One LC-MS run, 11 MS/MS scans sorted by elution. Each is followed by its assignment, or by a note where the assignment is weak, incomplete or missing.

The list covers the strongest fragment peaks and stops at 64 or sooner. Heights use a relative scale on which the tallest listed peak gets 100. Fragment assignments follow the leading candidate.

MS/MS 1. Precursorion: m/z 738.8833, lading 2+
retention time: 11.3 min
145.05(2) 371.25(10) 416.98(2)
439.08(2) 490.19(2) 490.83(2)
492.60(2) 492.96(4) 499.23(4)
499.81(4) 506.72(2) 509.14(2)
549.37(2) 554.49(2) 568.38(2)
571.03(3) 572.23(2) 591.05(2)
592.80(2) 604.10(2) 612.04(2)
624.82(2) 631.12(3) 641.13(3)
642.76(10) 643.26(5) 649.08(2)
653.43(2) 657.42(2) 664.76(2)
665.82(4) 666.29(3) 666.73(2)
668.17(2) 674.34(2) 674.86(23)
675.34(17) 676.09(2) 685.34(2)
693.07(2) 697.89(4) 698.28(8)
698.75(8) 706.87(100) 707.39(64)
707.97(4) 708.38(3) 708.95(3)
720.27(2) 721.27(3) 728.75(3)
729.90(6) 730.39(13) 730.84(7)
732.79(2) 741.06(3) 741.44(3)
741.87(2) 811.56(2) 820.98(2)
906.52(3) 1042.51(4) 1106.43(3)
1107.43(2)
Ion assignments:
371.25,b3
571.03,b5
685.34,b6
729.90,prec-H2O(2+)
906.52,y7
1106.43,y9
1107.43,y9 13C
Putative peptide: RVDAENRLQTM[+15.9949]K
Confidence: highly likely
Modified residues: oxidation on M11
Bonds covered: 3 of 11
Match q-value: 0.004
Order not fixed by the main ion series: R1-D3, A4-E5, R7-K12

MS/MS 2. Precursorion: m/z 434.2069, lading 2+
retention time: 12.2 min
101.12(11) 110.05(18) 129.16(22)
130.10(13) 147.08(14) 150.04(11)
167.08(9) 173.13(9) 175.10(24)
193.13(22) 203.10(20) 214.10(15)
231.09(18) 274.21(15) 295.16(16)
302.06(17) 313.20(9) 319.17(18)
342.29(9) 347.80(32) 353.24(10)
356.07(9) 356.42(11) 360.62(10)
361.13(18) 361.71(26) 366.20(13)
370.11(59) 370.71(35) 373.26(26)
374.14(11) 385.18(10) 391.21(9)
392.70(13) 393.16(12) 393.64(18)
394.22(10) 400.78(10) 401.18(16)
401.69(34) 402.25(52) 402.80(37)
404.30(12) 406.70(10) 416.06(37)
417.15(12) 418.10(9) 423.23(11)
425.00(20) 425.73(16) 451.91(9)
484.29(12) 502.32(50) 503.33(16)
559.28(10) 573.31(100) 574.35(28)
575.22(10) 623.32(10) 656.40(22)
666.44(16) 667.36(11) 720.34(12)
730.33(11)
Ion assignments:
175.10,y1
274.21,y2
295.16,b2
366.20,b3
373.26,y3
484.29,y4-H2O
502.32,y4
503.33,y4 13C
573.31,y5
574.35,y5 13C
720.34,y6
Putative peptide: M[+15.9949]M[+15.9949]AEVVR
Confidence: almost certain
Modified residues: oxidation on M1 and oxidation on M2
Bonds covered: 6 of 6
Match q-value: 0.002
Order not fixed by the main ion series: none

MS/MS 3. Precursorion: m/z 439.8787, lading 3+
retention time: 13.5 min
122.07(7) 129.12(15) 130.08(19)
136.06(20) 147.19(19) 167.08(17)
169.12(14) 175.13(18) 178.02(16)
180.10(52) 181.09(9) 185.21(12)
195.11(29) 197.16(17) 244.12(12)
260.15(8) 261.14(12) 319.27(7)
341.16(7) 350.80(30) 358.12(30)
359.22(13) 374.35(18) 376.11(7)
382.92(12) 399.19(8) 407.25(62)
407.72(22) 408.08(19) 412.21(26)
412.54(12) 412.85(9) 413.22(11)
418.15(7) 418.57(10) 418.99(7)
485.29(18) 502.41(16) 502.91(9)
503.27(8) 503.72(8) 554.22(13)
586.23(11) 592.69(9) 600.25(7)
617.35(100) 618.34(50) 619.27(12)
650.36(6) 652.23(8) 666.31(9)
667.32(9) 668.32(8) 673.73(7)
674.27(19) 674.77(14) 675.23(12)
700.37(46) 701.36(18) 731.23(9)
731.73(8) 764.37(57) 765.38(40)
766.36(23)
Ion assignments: -
Putative peptide: unknown

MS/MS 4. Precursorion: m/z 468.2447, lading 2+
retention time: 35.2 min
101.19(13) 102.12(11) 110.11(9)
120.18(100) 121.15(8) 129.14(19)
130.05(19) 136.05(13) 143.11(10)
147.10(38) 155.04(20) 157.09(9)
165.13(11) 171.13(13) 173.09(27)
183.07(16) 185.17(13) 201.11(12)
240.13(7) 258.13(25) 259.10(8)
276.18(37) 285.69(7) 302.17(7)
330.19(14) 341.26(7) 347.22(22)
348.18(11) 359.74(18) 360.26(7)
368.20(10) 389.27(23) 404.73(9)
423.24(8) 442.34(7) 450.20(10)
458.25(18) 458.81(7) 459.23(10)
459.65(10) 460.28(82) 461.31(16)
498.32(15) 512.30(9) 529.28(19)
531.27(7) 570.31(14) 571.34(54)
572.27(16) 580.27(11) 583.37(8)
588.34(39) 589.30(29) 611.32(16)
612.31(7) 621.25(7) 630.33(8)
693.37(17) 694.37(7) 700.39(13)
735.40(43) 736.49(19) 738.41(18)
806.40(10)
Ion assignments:
120.18,Imm-F
129.14,y1-H2O
147.10,y1
173.09,a2
183.07,b2-H2O
201.11,b2
258.13,y2-H2O
276.18,y2
285.69,y5-H2O(2+)
330.19,b3-H2O
348.18,b3
368.20,y6(2+)
389.27,y3
442.34,y4-H2O
458.25,b4-H2O
460.28,y4
461.31,y4 13C
529.28,b5-H2O
570.31,y5-H2O
571.34,y5-NH3
572.27,y5-NH3 13C
588.34,y5
735.40,y6
736.49,y6 13C
806.40,y7
Putative peptide: EAFQALEK
Confidence: almost certain
Modified residues: none
Bonds covered: 7 of 7
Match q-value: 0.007
Order not fixed by the main ion series: none

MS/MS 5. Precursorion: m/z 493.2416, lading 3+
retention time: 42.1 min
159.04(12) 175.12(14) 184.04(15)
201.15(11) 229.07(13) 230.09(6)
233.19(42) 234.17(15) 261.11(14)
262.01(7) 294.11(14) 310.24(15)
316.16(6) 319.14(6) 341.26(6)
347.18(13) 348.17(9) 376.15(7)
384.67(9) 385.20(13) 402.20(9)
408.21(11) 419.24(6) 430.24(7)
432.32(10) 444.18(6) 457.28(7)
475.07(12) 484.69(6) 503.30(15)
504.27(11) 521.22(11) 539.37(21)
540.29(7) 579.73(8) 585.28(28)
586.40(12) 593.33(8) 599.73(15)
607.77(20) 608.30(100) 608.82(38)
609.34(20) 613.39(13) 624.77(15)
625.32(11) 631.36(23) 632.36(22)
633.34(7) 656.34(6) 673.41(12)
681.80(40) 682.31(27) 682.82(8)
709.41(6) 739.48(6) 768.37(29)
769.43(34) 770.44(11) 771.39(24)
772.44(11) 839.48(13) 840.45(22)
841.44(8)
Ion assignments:
159.04,Imm-W
261.11,y2
341.26,b3
408.21,y3
503.30,y4-H2O
521.22,y4
585.28,b5
586.40,b5 13C
656.34,b6
771.39,b7
772.44,b7 13C
Putative peptide: RAIEDADWIM[+15.9949]NK
Confidence: highly likely
Modified residues: oxidation on M10
Bonds covered: 7 of 11
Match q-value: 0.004
Order not fixed by the main ion series: R1-I3, E4-D5, N11-K12

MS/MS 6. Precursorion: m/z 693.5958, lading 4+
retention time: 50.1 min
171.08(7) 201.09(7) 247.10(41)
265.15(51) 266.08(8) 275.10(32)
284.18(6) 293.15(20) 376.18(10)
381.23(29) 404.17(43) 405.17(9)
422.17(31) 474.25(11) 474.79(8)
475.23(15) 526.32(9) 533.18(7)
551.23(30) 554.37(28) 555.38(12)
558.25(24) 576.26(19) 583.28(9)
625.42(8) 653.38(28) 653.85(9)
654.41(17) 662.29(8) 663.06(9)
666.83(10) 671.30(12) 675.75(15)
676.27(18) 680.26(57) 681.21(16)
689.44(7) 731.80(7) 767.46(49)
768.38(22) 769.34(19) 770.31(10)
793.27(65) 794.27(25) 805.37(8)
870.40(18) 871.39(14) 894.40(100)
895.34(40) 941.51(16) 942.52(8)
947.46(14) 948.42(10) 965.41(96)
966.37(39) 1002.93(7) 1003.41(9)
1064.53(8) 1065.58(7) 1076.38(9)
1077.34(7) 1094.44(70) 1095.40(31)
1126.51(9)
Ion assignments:
284.18,y2
381.23,y3
526.32,a5
554.37,b5
555.38,b5 13C
583.28,y5
625.42,a6
653.38,b6
689.44,prec-H2O(4+)
731.80,y13(2+)
767.46,b7
768.38,b7 13C
769.34,y6
770.31,y6 13C
870.40,y7
941.51,y8
947.46,b9-H2O
948.42,b9-H2O 13C
965.41,b9
966.37,b9 13C
1003.41,y18(2+)
1064.53,b10
1126.51,y10
Putative peptide: IRVNAVNPTVVM[+15.9949]TSM[+15.9949]GQATWSDPHK
Confidence: almost certain
Modified residues: oxidation on M12 and oxidation on M15
Bonds covered: 13 of 24
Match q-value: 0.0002
Order not fixed by the main ion series: I1-A5, P8-T9, V11-M12, T13-M15, G16-Q17, S21-D22, H24-K25

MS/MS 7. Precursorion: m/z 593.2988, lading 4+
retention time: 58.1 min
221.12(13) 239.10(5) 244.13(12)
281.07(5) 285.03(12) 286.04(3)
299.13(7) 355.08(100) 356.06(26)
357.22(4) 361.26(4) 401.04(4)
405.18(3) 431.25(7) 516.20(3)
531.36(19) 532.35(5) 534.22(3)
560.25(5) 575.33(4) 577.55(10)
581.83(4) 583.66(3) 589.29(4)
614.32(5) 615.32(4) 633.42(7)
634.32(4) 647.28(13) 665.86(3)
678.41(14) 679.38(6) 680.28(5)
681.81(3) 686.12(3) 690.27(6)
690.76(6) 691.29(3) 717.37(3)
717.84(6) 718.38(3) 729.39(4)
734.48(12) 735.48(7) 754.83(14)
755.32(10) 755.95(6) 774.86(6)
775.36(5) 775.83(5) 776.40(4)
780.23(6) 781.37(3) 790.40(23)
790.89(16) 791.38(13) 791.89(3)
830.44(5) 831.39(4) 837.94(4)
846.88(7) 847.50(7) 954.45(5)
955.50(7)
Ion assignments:
244.13,b4(2+)
361.26,y3
531.36,y5
532.35,y5 13C
678.41,y6
679.38,y6 13C
729.39,b6
754.83,b13(2+)
790.40,b14(2+)
830.44,b7
Putative peptide: RELSENTPHLSDEALM[+15.9949]GLSVR
Confidence: almost certain
Modified residues: oxidation on M16
Bonds covered: 8 of 20
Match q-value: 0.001
Order not fixed by the main ion series: R1-S4, E5-N6, P8-E13, G17-L18, S19-R21

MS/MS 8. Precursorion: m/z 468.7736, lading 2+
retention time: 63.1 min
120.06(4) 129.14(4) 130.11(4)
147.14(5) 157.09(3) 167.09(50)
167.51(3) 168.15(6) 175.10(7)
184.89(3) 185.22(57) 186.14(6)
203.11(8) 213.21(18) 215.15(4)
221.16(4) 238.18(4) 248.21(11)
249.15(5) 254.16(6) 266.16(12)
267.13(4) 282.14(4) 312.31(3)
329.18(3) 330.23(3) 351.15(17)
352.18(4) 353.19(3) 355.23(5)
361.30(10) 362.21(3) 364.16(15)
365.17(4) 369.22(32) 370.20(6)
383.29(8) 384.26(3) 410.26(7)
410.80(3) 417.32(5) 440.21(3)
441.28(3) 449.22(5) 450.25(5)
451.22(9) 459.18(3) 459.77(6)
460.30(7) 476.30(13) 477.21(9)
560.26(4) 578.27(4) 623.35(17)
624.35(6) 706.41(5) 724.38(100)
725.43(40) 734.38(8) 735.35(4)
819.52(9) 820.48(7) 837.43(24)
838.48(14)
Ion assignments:
120.06,Imm-F
129.14,y1-H2O
130.11,y1-NH3
147.14,y1
185.22,a2
213.21,b2
248.21,y2
361.30,y3
362.21,y3 13C
476.30,y4
623.35,y5
624.35,y5 13C
706.41,y6-H2O
724.38,y6
725.43,y6 13C
819.52,y7-H2O
837.43,y7
838.48,y7 13C
Putative peptide: VLTFDLTK
Confidence: almost certain
Modified residues: none
Bonds covered: 7 of 7
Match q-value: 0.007
Order not fixed by the main ion series: none

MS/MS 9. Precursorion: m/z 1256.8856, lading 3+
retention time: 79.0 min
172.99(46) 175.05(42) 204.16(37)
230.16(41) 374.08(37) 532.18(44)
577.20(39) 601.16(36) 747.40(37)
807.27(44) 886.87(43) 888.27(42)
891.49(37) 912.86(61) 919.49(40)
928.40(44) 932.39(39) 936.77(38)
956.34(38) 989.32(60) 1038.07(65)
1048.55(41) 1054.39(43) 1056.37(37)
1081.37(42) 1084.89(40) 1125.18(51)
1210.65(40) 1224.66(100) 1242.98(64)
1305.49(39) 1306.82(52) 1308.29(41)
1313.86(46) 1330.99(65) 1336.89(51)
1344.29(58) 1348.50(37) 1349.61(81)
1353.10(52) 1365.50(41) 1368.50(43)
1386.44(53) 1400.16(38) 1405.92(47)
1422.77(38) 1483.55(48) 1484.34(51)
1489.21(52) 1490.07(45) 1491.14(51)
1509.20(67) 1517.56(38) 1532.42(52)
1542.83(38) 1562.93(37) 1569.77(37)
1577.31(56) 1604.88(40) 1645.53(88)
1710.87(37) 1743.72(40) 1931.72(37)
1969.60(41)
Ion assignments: -
Putative peptide: unknown

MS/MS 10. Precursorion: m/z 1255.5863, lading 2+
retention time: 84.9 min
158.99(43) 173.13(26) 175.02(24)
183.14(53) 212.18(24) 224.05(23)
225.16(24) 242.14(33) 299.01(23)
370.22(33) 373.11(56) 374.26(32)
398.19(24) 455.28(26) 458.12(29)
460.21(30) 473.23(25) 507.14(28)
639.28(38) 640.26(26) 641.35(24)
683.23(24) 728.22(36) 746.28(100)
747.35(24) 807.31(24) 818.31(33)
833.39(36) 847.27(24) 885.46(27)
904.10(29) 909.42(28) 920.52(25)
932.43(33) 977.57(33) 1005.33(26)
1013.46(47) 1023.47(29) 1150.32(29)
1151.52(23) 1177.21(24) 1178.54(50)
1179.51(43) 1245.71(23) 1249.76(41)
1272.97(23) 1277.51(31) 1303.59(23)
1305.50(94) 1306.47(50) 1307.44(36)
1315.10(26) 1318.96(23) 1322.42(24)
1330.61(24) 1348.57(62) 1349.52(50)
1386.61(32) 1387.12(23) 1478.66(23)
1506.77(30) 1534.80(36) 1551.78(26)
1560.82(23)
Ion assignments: -
Putative peptide: unknown

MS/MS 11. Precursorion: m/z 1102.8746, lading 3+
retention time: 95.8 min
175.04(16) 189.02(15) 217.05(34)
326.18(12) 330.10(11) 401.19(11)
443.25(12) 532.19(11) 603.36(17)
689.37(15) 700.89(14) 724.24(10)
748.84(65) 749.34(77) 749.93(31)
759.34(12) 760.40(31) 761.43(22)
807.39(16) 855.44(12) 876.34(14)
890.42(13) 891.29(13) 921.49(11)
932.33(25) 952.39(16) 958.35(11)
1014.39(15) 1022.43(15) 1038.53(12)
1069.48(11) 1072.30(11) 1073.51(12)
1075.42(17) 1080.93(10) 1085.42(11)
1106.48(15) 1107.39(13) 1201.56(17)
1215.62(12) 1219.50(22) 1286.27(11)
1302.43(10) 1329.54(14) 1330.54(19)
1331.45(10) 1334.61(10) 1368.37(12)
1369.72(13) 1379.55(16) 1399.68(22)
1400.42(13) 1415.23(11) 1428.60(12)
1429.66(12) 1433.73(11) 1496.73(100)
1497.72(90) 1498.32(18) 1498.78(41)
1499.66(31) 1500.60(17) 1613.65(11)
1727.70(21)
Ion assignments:
189.02,a2
217.05,b2
330.10,b3
689.37,y5
749.34,y12(2+)
759.34,b14(2+)
760.40,y6
952.39,y15(2+)
1038.53,y8
1106.48,b10
1107.39,b10 13C
1201.56,y9
1219.50,b11
1399.68,y11
1496.73,y12
1497.72,y12 13C
Putative peptide: SELSGNM[+15.9949]EELILALFM[+15.9949]PPTYYDAWSLRK
Confidence: highly likely
Modified residues: oxidation on M7 and oxidation on M16
Bonds covered: 12 of 27
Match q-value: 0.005
Order not fixed by the main ion series: S1-E2, S4-L10, L12-A13, F15-M16, P18-T19, Y21-D22, W24-K28

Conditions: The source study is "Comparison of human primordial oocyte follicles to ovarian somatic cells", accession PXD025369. In terms of species, the sample is from Homo sapiens. Recorded for this sample: clinical group: ovarian surgery patients. Digestion protease: trypsin. Precursors were fragmented using HCD; instrument: Orbitrap Eclipse. Fragment masses are of low resolution, good to about 0.5 m/z.